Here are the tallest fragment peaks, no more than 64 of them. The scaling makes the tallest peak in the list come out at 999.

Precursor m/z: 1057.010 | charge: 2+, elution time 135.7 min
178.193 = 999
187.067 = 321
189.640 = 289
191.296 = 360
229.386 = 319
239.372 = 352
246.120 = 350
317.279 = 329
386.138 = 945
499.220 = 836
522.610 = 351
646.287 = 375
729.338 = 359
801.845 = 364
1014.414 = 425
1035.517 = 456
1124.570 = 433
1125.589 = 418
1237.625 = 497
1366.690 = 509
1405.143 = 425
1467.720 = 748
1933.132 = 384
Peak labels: {"1124.570": "y9+", "1237.625": "y10+", "1366.690": "y11+", "1467.720": "y12+", "386.138": "b3+", "499.220": "b4+", "646.287": "b5+", "1035.517": "y8-H2O+", "729.338": "b6-H2O+"}
Shortlist:
1) C(+39.99)LELFTELAEDKENYKK - 0.40

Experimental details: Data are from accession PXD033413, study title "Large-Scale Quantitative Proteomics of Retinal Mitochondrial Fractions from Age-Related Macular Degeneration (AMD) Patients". Biological source: Homo sapiens. Sample details: material: retinal pigment epithelium, organelle-enriched fraction; clinical group: no AMD (Minnesota Grading System stage 1). The enzyme used for digestion was trypsin. Instrument for these spectra: Orbitrap Fusion Lumos.